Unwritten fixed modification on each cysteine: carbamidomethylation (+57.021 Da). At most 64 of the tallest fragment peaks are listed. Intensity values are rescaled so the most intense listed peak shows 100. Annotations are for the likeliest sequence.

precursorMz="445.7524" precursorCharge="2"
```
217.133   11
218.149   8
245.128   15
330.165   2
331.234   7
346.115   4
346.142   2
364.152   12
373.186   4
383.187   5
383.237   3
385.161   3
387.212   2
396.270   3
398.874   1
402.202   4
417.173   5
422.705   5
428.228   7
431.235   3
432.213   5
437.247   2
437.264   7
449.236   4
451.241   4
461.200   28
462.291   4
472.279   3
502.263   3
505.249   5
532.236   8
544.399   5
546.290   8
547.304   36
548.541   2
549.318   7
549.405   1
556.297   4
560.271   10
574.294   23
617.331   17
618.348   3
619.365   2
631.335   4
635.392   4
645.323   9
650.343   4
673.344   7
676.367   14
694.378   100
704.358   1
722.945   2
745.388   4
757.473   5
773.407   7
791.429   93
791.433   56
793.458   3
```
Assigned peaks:
mz,ion
218.149,y2
331.234,y3
547.304,y5
694.378,y6
791.429,y7
560.271,b5
673.344,b6
676.367,y6-H2O
773.407,y7-H2O
387.212,y7-H2O^2+
217.133,internal PF-CO
245.128,internal PF
330.165,internal TDI
346.142,internal FTD-H2O
364.152,internal FTD
461.200,internal PFTD
645.323,internal PFTDIA
Suggested sequence: VPFTDIAK
Match confidence: near certain, 99%
Calculated monoisotopic mass: 889.4909 Da | Source protein: Transcriptional regulator (BKM63_18305, A0A1B2U4Y1) | Protein's organism: Flavobacterium johnsoniae | Precursor neutral mass: 889.490 Da | Residues whose order the peaks leave open: T4-D5, A7-K8

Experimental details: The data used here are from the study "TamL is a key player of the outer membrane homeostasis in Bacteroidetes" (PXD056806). The specimen is from Flavobacterium johnsoniae. Conditions of this sample: medium: CYE medium. Proteolysis: trypsin. The spectra were recorded on timsTOF Pro.